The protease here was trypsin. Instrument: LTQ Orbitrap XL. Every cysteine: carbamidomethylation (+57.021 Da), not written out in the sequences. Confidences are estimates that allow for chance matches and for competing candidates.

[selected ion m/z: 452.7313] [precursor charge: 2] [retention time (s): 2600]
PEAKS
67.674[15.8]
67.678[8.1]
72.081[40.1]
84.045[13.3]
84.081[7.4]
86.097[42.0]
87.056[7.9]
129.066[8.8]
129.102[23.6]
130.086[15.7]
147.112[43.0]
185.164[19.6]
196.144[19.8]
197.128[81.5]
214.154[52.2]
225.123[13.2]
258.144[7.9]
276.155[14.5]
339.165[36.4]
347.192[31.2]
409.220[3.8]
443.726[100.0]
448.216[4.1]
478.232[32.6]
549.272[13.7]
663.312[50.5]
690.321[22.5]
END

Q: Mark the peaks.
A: 147.112 = y1 +K, 276.155 = y2 +E, 347.192 = y3 +A, 478.232 = y4 +M, 549.272 = y5 +A, 663.312 = y6 +N, 129.102 = y1-H2O, 130.086 = y1-NH3, 258.144 = y2-H2O, 225.123 = b2-NH3, 339.165 = b3-NH3, 409.220 = b4-H2O, 214.154 = a2, 443.726 = p-H2O 2+, 84.045 = imm. E-H2O, 84.081 = imm. K-NH3, 86.097 = imm. L/I, 87.056 = imm. N

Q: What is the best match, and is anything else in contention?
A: QINAMAEK
Estimated confidence: 99%

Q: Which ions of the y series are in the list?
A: y1, y2, y3, y4, y5 and y6.

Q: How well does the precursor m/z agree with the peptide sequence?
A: Theoretical m/z = 452.7315, thus error = -0.4 ppm.

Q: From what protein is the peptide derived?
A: Ribosomal silencing factor RsfS (rsfS, Q88DL6), residues 52 to 59.

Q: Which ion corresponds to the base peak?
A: The peak at m/z 443.726 belongs to p-H2O 2+, i.e. the whole peptide after loss of water.